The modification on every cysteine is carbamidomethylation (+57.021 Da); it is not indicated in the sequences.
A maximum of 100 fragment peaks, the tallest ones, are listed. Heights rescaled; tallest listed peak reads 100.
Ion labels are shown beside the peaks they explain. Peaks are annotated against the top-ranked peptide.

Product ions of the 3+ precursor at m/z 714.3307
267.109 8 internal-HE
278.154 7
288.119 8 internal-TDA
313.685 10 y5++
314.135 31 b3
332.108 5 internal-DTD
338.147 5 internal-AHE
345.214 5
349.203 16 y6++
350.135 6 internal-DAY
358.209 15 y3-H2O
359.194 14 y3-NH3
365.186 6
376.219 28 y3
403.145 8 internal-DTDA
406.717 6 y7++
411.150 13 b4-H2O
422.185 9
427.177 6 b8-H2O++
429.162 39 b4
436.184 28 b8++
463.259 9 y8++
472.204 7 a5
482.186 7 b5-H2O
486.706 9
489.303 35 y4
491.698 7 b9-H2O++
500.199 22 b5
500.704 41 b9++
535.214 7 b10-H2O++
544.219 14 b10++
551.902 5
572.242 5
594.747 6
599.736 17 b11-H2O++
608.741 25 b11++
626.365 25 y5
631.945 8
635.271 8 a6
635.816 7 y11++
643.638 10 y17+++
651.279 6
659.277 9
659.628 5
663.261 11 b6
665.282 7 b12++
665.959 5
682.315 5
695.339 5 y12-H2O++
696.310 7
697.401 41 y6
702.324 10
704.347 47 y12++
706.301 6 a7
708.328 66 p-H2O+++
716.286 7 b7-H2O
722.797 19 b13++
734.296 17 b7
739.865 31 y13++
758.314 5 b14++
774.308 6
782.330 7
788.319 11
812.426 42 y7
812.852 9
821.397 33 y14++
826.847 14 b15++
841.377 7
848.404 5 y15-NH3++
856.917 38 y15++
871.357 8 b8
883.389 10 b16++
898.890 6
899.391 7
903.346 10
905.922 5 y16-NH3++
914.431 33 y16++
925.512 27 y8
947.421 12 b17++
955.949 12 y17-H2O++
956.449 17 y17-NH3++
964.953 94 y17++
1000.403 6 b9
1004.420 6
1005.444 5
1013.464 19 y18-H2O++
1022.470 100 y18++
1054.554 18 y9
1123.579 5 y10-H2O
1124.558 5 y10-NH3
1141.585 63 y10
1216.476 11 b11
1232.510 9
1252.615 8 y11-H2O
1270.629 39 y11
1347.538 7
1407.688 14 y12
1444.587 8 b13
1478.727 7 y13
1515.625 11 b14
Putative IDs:
1. PDTDAYAHESELDAHLQTK 0.99
PTMs: none
Elemental formula: C91H137N25O35
Intensity explained: 88%
Backbone bonds with an ion: 17 of 18
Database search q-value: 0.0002
Neutral mass: 2139.970 Da
Specificity: one end was not made by the enzyme

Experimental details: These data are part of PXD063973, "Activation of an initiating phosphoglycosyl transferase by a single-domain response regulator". Taxonomy: Myxococcus xanthus DK 1622. Sample conditions: strain: DK1622 background; material: cells. Digestion was done with trypsin. Instrument: Orbitrap Exploris 480 (fragmentation by HCD).